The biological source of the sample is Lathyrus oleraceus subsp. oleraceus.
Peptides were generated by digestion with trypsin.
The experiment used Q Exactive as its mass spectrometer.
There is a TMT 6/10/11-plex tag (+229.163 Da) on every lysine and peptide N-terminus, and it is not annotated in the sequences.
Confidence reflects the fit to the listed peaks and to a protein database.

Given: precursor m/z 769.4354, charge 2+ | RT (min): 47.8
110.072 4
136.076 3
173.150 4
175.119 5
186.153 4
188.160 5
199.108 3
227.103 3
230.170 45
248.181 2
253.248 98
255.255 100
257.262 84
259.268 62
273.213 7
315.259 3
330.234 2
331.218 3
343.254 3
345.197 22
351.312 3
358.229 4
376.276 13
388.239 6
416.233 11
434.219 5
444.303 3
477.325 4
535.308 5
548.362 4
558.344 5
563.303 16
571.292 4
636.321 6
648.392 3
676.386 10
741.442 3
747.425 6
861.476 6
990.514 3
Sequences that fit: {"DAFLANEATK": "high"}
Modifications: only the fixed ones | Elemental formula: C63[13C]8H114N14[15N]2O21 | Theoretical neutral mass: 1536.8554 Da | Precursor mass error: +0.6 ppm | Matched intensity: 26% | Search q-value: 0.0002 | From protein: Annexin (KIW84_022274, A0A9D4YC37) | Organism: Pisum sativum | Observed mass: 1536.856 Da | Stretches of unproven order: none
Annotation:
tag ion 230.170
b1 345.197
y1 376.276
a2 388.239
b2 416.233
y2 477.325
a3 535.308
y3 548.362
b3 563.303
a4 648.392
b4 676.386
b5 747.425
b6 861.476
b7 990.514